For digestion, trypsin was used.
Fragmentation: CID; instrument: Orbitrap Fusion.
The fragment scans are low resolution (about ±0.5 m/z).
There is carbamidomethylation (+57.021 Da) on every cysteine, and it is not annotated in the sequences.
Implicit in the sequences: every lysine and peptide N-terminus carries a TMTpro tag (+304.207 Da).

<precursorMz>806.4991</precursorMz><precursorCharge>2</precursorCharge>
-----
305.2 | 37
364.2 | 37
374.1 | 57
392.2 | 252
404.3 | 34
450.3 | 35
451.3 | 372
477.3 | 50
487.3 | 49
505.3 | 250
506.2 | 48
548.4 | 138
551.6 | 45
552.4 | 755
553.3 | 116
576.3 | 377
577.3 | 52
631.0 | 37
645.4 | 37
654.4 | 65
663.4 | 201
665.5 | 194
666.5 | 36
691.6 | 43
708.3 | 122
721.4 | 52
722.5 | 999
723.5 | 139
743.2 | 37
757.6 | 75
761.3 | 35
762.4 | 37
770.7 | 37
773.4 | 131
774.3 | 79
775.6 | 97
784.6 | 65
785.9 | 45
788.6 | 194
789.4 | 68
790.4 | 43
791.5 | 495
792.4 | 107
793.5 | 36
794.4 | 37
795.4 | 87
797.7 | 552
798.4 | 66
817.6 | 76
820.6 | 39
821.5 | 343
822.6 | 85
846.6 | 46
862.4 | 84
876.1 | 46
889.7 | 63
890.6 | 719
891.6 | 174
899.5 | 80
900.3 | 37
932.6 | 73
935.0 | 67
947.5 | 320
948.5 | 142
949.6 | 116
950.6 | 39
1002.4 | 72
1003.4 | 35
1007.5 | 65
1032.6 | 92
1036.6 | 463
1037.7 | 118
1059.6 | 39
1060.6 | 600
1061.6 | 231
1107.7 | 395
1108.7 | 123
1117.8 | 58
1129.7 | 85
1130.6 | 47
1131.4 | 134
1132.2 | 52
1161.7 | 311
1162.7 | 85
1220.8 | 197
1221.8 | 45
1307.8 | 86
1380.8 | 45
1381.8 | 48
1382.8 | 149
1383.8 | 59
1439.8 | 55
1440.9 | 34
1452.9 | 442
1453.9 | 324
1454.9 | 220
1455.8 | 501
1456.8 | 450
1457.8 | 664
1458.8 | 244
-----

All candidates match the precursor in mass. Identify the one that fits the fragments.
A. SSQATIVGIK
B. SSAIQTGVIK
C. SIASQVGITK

SIASQVGITK (C). b and y ions matched to peaks: 5 for A, 8 for B and 18 for C.

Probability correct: 99%
Fragment assignments: y4 at 722.5, y2 at 552.4, b6 at 890.6, b8 at 1060.6, prec-H2O^2+ at 797.7, b5 at 791.5, y7 at 1036.6, y8 at 1107.7, b3 at 576.3, y1 at 451.3, y5 at 821.5, b7 at 947.5, b9 at 1161.7, b1 at 392.2, b2 at 505.3, b8 iso1 at 1061.6, b4 at 663.4, y9 at 1220.8, y3 at 665.5, b6 iso1 at 891.6, b7 iso1 at 948.5, y4 iso1 at 723.5, a3 at 548.4, b5-H2O at 773.4, y8 iso1 at 1108.7, y7 iso1 at 1037.7, y6 at 949.6, y2 iso1 at 553.3, b5 iso1 at 792.4, a8 at 1032.6, y5 iso1 at 822.6, b9 iso1 at 1162.7, y6-NH3 at 932.6, b3 iso1 at 577.3, a2 at 477.3, b2-H2O at 487.3, b2 iso1 at 506.2, y9 iso1 at 1221.8, y6 iso1 at 950.6, a1 at 364.2, b4-H2O at 645.4, y3 iso1 at 666.5